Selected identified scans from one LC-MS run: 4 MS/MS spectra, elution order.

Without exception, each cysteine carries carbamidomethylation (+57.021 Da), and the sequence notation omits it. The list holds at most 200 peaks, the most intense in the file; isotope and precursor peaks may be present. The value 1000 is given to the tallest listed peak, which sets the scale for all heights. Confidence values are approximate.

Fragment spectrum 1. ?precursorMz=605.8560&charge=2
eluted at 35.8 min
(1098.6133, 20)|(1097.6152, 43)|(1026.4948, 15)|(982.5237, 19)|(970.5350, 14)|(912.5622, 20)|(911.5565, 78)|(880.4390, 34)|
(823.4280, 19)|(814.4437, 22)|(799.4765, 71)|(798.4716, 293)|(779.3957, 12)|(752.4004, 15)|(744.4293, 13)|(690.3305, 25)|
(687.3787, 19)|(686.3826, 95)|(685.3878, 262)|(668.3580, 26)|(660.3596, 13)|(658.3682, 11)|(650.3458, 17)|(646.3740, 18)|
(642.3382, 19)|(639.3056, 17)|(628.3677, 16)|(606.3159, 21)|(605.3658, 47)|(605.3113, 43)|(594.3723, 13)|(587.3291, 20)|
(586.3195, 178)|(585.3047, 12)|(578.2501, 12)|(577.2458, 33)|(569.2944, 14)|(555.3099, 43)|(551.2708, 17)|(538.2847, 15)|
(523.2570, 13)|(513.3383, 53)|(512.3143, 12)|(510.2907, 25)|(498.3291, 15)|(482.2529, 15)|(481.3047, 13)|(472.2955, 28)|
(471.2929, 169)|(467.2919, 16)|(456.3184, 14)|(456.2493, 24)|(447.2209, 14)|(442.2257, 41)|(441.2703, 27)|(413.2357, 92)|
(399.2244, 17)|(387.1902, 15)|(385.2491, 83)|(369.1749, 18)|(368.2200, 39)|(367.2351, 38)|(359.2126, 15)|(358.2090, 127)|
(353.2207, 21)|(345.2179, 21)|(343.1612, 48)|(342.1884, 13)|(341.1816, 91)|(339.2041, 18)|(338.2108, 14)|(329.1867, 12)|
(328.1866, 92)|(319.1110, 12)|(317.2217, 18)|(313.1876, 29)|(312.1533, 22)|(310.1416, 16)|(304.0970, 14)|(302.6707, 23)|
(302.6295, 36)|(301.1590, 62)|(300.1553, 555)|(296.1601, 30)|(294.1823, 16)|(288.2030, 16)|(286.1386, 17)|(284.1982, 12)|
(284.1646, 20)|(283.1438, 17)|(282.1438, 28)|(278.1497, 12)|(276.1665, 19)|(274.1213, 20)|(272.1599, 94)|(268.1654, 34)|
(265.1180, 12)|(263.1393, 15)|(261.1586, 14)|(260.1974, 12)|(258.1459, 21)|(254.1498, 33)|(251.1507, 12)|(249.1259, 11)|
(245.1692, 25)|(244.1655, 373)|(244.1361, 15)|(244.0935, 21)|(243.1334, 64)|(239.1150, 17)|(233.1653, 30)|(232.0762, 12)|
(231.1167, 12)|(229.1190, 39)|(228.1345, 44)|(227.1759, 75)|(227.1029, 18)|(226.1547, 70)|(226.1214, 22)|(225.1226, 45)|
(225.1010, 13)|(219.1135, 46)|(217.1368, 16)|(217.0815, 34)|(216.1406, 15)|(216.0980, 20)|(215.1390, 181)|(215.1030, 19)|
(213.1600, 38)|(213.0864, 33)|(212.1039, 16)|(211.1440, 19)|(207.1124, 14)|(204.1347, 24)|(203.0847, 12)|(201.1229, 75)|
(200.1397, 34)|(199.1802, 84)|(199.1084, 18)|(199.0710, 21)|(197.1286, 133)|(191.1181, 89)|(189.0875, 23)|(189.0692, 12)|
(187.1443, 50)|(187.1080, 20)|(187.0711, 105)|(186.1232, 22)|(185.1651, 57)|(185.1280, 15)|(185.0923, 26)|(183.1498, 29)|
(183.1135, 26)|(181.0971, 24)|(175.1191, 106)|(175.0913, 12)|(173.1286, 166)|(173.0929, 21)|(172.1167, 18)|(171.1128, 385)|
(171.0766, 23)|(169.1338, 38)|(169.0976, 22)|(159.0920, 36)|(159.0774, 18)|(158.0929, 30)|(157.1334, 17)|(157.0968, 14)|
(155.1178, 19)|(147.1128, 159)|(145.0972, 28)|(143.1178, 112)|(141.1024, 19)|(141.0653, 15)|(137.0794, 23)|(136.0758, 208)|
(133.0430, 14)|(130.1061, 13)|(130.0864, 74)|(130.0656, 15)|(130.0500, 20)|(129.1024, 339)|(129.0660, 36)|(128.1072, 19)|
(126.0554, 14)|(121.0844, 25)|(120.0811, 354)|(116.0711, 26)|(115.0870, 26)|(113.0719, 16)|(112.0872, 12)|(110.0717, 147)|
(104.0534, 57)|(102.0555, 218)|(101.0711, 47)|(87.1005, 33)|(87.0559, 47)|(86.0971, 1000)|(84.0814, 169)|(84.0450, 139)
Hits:
* LGEILVDLNPK (confidence 0.99)
Elemental formula: C55H95N13O17
Calculated monoisotopic mass: 1209.6969 Da
Share of listed intensity explained: 61%
Taxon: Echinococcus multilocularis
Interpreted peaks: 84.0450 = immonium E-H2O, 84.0814 = immonium K-NH3, 86.0971 = immonium L/I, 87.0559 = immonium N, 87.1005 = immonium L/I 13C, 102.0555 = immonium E, 129.1024 = y1-H2O, 130.0864 = y1-NH3, 143.1178 = a2, 147.1128 = y1, 159.0774 = internal-GE-CO, 171.1128 = b2, 172.1167 = b2 13C, 185.1651 = internal-LV-CO, 187.0711 = internal-GE, 187.1080 = internal-VD-CO, 199.1802 = internal-IL-CO, 200.1397 = internal-LN-CO, 201.1229 = internal-DL-CO, 212.1039 = internal-NP, 213.1600 = internal-LV, 215.1030 = internal-VD, 215.1390 = internal-EI-CO, 216.1406 = internal-EI-CO 13C, 225.1226 = internal-EI-H2O, 226.1547 = y2-H2O, 227.1759 = internal-IL, 228.1345 = internal-LN, 229.1190 = internal-DL, 243.1334 = internal-EI, 244.1361 = internal-EI 13C, 244.1655 = y2, 245.1692 = y2 13C, 272.1599 = a3, 282.1438 = b3-H2O, 300.1553 = b3, 301.1590 = b3 13C, 328.1866 = internal-LVD, 329.1867 = internal-LVD 13C, 341.1816 = y3-NH3, 342.1884 = y3-NH3 13C, 343.1612 = internal-DLN, 358.2090 = y3, 359.2126 = y3 13C, 413.2357 = b4, 441.2703 = internal-ILVD, 471.2929 = y4, 472.2955 = y4 13C, 569.2944 = y5-NH3, 586.3195 = y5, 668.3580 = y6-NH3, 685.3878 = y6, 798.4716 = y7, 799.4765 = y7 13C, 911.5565 = y8, 912.5622 = y8 13C, 1097.6152 = y10, 1098.6133 = y10 13C

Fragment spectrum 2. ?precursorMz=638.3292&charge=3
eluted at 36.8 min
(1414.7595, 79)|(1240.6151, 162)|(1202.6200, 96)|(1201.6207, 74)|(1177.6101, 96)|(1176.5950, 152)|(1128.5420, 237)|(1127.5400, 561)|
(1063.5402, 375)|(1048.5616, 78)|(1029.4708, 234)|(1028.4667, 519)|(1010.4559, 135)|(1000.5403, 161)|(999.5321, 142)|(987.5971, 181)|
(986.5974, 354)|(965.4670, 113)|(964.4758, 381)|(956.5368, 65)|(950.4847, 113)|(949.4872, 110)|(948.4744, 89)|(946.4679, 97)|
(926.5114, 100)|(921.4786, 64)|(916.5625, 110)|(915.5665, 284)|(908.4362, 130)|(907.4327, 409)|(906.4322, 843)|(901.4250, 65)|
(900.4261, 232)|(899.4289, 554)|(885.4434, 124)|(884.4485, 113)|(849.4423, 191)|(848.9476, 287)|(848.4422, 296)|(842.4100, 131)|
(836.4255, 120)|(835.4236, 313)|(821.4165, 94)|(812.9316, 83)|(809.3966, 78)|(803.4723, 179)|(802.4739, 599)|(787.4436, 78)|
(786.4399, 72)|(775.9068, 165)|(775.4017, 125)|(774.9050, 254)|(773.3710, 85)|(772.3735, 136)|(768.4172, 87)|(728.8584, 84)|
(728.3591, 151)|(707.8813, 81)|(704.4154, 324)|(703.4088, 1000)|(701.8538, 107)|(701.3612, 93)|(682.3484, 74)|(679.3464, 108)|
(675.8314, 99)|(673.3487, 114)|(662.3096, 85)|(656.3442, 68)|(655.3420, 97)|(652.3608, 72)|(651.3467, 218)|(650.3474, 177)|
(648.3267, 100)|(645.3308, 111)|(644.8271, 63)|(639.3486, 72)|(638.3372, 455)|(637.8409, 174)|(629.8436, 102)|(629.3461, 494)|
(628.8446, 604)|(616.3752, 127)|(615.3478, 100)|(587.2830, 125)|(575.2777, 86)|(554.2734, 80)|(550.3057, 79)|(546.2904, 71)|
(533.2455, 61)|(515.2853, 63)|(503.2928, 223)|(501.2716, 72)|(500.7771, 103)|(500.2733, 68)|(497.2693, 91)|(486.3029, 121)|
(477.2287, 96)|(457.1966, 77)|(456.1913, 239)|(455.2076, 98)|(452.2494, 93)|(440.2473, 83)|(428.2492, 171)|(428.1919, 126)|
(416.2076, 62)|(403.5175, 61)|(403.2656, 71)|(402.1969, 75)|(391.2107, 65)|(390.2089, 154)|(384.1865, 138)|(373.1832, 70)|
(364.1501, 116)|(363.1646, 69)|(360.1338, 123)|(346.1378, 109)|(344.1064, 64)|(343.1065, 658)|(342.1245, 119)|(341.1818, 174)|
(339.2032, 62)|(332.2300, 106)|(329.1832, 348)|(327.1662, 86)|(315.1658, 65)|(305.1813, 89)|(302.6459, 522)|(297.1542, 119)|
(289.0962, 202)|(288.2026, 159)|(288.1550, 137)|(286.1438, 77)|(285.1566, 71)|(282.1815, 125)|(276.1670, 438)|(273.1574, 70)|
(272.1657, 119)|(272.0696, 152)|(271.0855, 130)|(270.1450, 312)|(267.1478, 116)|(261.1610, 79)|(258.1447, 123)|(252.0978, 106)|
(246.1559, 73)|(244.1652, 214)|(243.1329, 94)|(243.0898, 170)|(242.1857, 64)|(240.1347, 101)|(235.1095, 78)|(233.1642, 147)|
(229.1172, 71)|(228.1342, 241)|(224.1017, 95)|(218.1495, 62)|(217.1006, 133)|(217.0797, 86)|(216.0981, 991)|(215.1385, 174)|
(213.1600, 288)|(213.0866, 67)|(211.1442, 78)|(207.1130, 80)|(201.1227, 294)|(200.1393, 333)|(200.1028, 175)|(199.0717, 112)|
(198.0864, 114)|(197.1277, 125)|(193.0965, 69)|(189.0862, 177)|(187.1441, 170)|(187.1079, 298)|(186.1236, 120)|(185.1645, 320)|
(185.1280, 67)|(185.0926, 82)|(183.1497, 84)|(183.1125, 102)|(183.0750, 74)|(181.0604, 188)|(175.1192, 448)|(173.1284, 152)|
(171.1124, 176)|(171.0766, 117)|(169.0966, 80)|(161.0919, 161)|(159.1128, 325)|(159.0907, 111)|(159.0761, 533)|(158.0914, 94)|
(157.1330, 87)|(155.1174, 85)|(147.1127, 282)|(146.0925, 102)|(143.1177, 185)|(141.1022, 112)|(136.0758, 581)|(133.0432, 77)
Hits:
* TGLSVSQIVEGYEM(+15.99)AGKK (confidence 0.99)
Elemental formula: C82H137N21O29S
Calculated monoisotopic mass: 1911.9612 Da
Share of listed intensity explained: 21%
Taxon: Echinococcus multilocularis
Interpreted peaks: 136.0758 = immonium Y, 147.1127 = y1, 159.0761 = b2, 244.1652 = a3, 272.1657 = b3, 332.2300 = y3, 341.1818 = b4-H2O, 403.2656 = y4, 440.2473 = b5-H2O, 486.3029 = y5-CH4SO, 550.3057 = y5, 615.3478 = y6-CH4SO, 655.3420 = b7-H2O, 656.3442 = b7-H2O 13C, 662.3096 = y6-NH3, 673.3487 = b7, 675.8314 = y12-H2O^2+, 679.3464 = y6, 728.3591 = y13^2+, 728.8584 = y13^2+ 13C, 768.4172 = b8-H2O, 786.4399 = b8, 821.4165 = y15^2+, 842.4100 = y7, 899.4289 = y8, 900.4261 = y8 13C, 901.4250 = y8 13C2, 964.4758 = y9-CH4SO, 1010.4559 = y9-H2O, 1028.4667 = y9, 1029.4708 = y9 13C, 1063.5402 = y10-CH4SO, 1127.5400 = y10, 1128.5420 = y10 13C, 1240.6151 = y11

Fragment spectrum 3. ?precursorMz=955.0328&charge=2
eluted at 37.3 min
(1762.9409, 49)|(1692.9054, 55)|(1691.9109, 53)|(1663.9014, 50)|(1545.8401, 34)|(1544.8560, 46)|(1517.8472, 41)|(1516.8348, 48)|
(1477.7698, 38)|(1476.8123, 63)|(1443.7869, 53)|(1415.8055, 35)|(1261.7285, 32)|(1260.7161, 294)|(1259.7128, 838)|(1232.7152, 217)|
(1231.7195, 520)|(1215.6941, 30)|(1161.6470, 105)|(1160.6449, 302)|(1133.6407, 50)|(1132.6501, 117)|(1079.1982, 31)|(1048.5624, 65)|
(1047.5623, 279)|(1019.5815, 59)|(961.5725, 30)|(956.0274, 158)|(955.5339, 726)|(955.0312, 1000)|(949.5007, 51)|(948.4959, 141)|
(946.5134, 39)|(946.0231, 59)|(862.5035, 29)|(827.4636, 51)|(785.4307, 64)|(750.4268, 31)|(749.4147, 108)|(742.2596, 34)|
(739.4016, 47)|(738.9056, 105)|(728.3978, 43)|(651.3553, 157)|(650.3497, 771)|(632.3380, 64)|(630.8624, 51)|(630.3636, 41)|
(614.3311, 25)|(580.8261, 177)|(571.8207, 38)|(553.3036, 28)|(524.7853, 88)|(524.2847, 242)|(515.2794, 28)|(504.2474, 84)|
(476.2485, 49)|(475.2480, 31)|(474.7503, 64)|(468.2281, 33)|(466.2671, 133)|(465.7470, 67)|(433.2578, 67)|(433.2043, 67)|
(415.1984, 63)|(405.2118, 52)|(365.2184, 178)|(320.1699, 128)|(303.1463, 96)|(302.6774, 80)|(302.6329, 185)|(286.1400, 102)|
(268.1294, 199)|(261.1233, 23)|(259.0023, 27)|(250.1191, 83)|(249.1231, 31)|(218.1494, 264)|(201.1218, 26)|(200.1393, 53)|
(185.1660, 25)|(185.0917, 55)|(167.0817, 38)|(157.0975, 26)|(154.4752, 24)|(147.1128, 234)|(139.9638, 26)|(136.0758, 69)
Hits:
* YRLPPGTYVIVPSTFAK (confidence 0.99)
Elemental formula: C92H141N21O23
Calculated monoisotopic mass: 1908.0509 Da
Share of listed intensity explained: 88%
Taxon: Echinococcus multilocularis
Interpreted peaks: 136.0758 = immonium Y, 147.1128 = y1, 157.0975 = internal-PS-CO, 167.0817 = internal-PS-H2O, 185.0917 = internal-PS, 200.1393 = y2-H2O, 201.1218 = y2-NH3, 218.1494 = y2, 249.1231 = internal-TF, 268.1294 = internal-PST-H2O, 286.1400 = internal-PST, 303.1463 = b2-NH3, 320.1699 = b2, 365.2184 = y3, 433.2578 = b3, 465.7470 = b8-H2O^2+, 466.2671 = y4, 474.7503 = b8^2+, 475.2480 = b8^2+ 13C, 504.2474 = internal-PSTFA, 515.2794 = b9-H2O^2+, 524.2847 = b9^2+, 524.7853 = b9^2+ 13C, 553.3036 = y5, 571.8207 = b10-H2O^2+, 580.8261 = b10^2+, 630.3636 = b11^2+, 630.8624 = b11^2+ 13C, 632.3380 = y6-H2O, 650.3497 = y6, 651.3553 = y6 13C, 738.9056 = y14^2+, 739.4016 = y14^2+ 13C, 749.4147 = y7, 785.4307 = b7, 862.5035 = y8, 946.0231 = p-H2O^2+, 946.5134 = p-NH3^2+, 948.4959 = b8, 949.5007 = b8 13C, 955.0312 = p^2+, 955.5339 = p^2+ 13C, 956.0274 = p^2+ 13C2, 961.5725 = y9, 1047.5623 = b9, 1048.5624 = b9 13C, 1132.6501 = a10, 1160.6449 = b10, 1161.6470 = b10 13C, 1231.7195 = a11, 1232.7152 = a11 13C, 1259.7128 = b11, 1260.7161 = b11 13C, 1261.7285 = b11 13C2, 1415.8055 = a13, 1443.7869 = b13, 1476.8123 = y14, 1544.8560 = b14, 1691.9109 = b15, 1692.9054 = b15 13C, 1762.9409 = b16

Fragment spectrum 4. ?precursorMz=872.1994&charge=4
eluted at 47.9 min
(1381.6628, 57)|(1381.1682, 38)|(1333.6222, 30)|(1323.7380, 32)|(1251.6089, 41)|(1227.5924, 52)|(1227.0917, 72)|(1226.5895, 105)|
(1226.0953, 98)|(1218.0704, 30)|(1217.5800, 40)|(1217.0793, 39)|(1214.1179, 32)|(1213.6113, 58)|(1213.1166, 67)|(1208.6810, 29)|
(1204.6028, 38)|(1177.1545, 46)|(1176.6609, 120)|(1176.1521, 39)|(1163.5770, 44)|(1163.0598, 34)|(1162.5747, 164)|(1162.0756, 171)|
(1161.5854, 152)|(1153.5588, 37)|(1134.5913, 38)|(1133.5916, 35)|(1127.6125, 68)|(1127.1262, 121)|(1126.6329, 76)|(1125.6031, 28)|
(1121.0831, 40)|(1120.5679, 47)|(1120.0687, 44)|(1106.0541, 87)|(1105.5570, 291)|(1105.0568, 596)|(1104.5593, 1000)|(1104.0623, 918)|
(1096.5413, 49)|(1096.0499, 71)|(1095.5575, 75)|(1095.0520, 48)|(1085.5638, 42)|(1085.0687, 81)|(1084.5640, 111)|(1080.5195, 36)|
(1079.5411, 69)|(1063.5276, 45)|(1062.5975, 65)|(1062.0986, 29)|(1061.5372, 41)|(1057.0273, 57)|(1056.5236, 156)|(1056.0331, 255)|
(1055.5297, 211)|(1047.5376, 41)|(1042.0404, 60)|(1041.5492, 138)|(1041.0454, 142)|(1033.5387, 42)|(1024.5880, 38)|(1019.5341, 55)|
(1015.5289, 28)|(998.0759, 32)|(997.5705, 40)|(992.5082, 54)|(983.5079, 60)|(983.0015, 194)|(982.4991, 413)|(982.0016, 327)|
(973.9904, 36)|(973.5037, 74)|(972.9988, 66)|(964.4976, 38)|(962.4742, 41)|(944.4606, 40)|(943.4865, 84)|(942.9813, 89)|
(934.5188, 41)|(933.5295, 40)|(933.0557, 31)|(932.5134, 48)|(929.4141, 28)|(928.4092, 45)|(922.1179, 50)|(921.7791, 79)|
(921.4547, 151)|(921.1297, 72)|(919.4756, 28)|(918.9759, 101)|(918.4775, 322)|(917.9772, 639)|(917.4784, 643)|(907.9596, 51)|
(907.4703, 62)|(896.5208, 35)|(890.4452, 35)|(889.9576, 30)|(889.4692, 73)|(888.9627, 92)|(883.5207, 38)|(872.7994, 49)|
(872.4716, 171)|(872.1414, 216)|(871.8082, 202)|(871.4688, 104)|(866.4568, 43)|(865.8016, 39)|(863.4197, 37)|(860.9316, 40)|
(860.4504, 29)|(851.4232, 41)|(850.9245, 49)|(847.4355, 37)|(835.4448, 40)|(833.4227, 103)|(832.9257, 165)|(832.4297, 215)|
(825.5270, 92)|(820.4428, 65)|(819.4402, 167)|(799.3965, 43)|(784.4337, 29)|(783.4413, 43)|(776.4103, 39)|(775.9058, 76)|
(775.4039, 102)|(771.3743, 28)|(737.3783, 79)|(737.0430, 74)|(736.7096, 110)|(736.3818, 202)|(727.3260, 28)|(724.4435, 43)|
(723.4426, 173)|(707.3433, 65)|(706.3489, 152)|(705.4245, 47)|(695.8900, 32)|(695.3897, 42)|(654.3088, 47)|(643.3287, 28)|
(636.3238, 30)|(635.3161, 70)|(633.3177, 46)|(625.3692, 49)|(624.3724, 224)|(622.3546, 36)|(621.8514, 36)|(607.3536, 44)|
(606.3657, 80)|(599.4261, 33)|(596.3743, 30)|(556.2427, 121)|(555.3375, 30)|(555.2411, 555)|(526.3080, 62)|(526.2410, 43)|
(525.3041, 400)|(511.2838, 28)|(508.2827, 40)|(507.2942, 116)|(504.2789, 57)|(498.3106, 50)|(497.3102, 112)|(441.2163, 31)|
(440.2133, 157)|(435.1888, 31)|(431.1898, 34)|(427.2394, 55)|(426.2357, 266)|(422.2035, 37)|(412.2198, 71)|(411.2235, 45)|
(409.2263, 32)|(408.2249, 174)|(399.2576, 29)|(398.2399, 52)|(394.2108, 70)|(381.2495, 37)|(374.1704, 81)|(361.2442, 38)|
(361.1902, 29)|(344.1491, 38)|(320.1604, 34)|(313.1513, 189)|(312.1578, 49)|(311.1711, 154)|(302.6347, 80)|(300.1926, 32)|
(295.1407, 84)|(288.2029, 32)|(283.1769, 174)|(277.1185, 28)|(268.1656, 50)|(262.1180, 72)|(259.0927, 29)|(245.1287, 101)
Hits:
* ESIVDVYGVVWASPVAIEGCFPDRVELHITK (confidence 0.90)
Elemental formula: C159H245N39O47S
Calculated monoisotopic mass: 3484.7701 Da
Share of listed intensity explained: 8%
Taxon: Echinococcus multilocularis
Interpreted peaks: 312.1578 = b3-H2O, 361.2442 = y3, 411.2235 = b4-H2O, 526.2410 = b5-H2O, 643.3287 = b6, 850.9245 = y14^2+, 851.4232 = y14^2+ 13C, 863.4197 = b8, 907.4703 = y15^2+, 942.9813 = y16^2+, 943.4865 = y16^2+ 13C, 944.4606 = b9-H2O, 962.4742 = b9, 992.5082 = y17^2+, 1041.0454 = y18^2+, 1041.5492 = y18^2+ 13C, 1061.5372 = b10, 1084.5640 = y19^2+, 1085.0687 = y19^2+ 13C, 1085.5638 = y19^2+ 13C2, 1120.0687 = y20^2+, 1120.5679 = y20^2+ 13C, 1204.6028 = y21-NH3^2+, 1213.1166 = y21^2+, 1213.6113 = y21^2+ 13C, 1214.1179 = y21^2+ 13C2

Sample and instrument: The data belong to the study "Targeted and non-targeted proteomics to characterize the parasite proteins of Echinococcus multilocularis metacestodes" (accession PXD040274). Source species: Echinococcus multilocularis. Enzymatic digestion was performed using trypsin. Fragmentation was carried out by HCD.